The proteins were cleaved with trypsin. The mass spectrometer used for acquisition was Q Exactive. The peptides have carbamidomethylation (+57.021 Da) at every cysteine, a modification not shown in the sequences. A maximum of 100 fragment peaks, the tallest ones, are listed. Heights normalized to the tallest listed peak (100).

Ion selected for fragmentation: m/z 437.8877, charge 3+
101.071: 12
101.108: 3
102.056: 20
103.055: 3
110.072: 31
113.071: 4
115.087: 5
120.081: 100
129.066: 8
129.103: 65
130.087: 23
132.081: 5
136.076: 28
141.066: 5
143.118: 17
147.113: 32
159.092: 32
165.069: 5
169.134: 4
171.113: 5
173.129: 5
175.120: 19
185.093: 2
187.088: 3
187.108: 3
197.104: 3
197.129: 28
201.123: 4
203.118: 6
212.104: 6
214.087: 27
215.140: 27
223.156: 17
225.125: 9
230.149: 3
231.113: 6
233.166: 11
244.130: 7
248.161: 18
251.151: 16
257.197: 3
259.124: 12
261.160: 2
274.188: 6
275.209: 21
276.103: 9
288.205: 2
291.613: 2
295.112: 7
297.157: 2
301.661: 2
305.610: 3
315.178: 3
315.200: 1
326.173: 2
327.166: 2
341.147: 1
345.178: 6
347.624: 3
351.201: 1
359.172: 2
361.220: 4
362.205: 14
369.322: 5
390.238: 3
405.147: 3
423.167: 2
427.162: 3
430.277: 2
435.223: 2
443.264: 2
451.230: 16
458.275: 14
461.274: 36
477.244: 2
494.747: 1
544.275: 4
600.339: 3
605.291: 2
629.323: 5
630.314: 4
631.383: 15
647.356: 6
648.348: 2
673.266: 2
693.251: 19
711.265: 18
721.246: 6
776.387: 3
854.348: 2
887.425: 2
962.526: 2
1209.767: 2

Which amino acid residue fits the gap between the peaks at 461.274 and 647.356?
The interval measures 186.082 and matches tryptophan (W), residue mass 186.079.

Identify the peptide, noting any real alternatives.
IFM(ox)QEWADKK (confidence 0.99)

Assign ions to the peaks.
120.081 (immonium F); 129.103 (y1-H2O+); 461.274 (y4+); 159.092 (immonium W); 147.113 (y1+); 130.087 (y1-NH3+); 275.209 (y2+); 102.056 (immonium E); 101.071 (immonium Q); 233.166 (a2+); 647.356 (y5+); 776.387 (y6+); 257.197 (y2-H2O+); 315.178 (y5-H2O++); 187.108 (y3-NH3++); 390.238 (y3+); 101.108 (immonium K); 405.147 (int M(ox)QE); 261.160 (b2+); 887.425 (y7-NH3+); 443.264 (y4-H2O+)

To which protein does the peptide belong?
Alpha-D-phosphohexomutase alpha/beta/alpha domain-containing protein (HMPREF9195_00290, A0AA87TH41, Treponema medium), residues 514 to 523.

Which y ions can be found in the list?
y1, y2, y3, y4, y5 and y6.

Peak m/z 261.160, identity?
What appears at m/z 261.160 is b2+, namely the first 2 residues (IF), charge 1+.